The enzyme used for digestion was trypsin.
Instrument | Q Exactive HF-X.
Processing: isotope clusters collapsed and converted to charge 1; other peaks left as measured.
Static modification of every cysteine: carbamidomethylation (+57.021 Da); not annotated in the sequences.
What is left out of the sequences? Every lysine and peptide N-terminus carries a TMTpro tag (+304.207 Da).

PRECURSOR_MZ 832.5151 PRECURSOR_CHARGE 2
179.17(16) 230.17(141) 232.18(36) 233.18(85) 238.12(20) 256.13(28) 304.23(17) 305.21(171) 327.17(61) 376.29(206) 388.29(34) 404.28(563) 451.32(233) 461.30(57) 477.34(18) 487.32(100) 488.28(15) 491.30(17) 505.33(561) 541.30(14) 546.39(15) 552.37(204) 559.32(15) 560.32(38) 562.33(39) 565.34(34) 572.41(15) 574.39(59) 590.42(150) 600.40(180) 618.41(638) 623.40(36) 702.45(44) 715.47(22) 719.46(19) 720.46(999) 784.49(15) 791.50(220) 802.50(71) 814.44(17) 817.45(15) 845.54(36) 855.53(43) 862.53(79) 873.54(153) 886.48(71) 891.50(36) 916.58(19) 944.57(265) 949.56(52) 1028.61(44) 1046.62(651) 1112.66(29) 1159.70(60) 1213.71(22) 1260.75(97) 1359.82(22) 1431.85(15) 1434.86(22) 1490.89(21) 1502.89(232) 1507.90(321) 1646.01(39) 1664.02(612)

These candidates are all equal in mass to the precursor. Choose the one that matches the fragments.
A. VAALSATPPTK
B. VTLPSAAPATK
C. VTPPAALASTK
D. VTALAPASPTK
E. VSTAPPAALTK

The answer is B, VTLPSAAPATK. How many b and y ions match? 6 for A, 19 for B, 8 for C, 9 for D and 6 for E.

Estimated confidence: 99%
Labelled peaks:
238.12  internal PSA-H2O
256.13  internal PSA
305.21  whole tag
327.17  internal PSAA
376.29  a1
404.28  b1
451.32  y1
477.34  a2
487.32  b2-H2O
505.33  b2
552.37  y2
590.42  a3
600.40  b3-H2O
618.41  b3
623.40  y3
702.45  y4-H2O
715.47  b4
720.46  y4
784.49  b5-H2O
791.50  y5
802.50  b5
845.54  a6
855.53  b6-H2O
862.53  y6
873.54  b6
916.58  a7
944.57  b7
949.56  y7
1028.61  y8-H2O
1046.62  y8
1112.66  b9
1159.70  y9
1213.71  b10
1260.75  y10
1664.02  p